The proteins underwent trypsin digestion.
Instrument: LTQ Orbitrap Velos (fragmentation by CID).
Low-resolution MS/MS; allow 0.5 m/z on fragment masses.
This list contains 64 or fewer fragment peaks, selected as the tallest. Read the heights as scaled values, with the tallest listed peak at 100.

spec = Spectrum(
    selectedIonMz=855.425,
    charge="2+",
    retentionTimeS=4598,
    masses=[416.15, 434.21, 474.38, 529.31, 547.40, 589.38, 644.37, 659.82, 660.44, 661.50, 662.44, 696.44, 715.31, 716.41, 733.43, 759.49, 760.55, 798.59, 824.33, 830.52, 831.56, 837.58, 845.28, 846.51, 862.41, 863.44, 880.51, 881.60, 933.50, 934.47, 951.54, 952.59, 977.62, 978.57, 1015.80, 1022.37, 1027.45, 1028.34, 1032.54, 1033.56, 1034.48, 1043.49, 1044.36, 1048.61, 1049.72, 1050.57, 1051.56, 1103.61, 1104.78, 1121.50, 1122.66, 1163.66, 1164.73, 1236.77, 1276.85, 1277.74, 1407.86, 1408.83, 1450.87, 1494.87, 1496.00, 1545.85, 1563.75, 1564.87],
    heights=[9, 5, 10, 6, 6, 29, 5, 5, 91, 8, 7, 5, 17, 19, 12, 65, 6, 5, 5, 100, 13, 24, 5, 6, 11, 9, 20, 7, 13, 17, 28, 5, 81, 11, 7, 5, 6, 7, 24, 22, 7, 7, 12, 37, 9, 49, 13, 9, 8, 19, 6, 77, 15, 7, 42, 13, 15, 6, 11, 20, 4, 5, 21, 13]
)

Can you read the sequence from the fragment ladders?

The precursor at m/z 855.425 with charge 2+ has a neutral mass of 1708.835 Da.

For the y series, read from the C-terminus and start from water plus a proton (19.018):
y? 474.38: +455.36 = residues not identified by this step
y? 589.38: +115.00 = D
y? 660.44: +71.06 = A
y? 759.49: +99.05 = V
y? 830.52: +71.03 = A
y? 977.62: +147.10 = F
y? 1048.61: +70.99 = A
y? 1163.66: +115.05 = D
y? 1276.85: +113.19 = L/I
y? 1407.86: +131.01 = M
y? 1494.87: +87.01 = S
Spacing between the final y ion and MH+: 214.97 = maybe K/Q + S, or N + T; order not shown

b fragments, read from the N-terminus, starting with one proton (1.007):
b? 434.21: +433.20 = residues not identified by this step
b? 547.40: +113.19 = L/I
b? 733.43: +186.03 = maybe W, or A + D, or E + G, or S + V; order not shown
b? 880.51: +147.08 = F
b? 951.54: +71.03 = A
b? 1050.57: +99.03 = V
b? 1121.50: +70.93 = A
b? 1236.77: +115.27 = D
b? 1450.87: +214.10 = maybe D + V, or L/I + T; order not shown
b? 1563.75: +112.88 = L/I
From the end of the b ladder to the whole peptide (MH+, less water): 128.08 = K/Q

What the steps support is (214.97 Da)SMLDAFAVAD(214.10 Da)L(K/Q); they leave the rest open. Any L could be I.

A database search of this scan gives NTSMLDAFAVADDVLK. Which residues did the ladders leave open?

NT accounts for the 214.97 gap (calc. 215.091).
DV accounts for the 214.10 gap (calc. 214.095).
The peptide's calculated mass is 1708.834 Da.

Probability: 99%
Explained peaks: b4-H2O or y8++ at 416.15, b4 at 434.21, y4 at 474.38, b5-H2O at 529.31, b5 at 547.40, y5 at 589.38, b6-H2O at 644.37, y6 at 660.44, y6 isotope at 661.50, b7-H2O at 715.31, b7-NH3 at 716.41, b7 at 733.43, y7 at 759.49, y7 isotope at 760.55, y15++ at 798.59, y8 at 830.52, y8 isotope at 831.56, precursor-H2O++ at 846.51, b8-H2O at 862.41, b8 at 880.51, b8 isotope at 881.60, b9-H2O at 933.50, b9-NH3 at 934.47, b9 at 951.54, b9 isotope at 952.59, y9 at 977.62, y9 isotope at 978.57, b10-H2O at 1032.54, y10 at 1048.61, y10 isotope at 1049.72, b10 at 1050.57, b10 isotope at 1051.56, b11-H2O at 1103.61, b11-H2O isotope at 1104.78, b11 at 1121.50, b11 isotope at 1122.66, y11 at 1163.66, y11 isotope at 1164.73, b12 at 1236.77, y12 at 1276.85, y12 isotope at 1277.74, y13 at 1407.86, y13 isotope at 1408.83, b14 at 1450.87, y14 at 1494.87, y14 isotope at 1496.00, b15-H2O at 1545.85, b15 at 1563.75, b15 isotope at 1564.87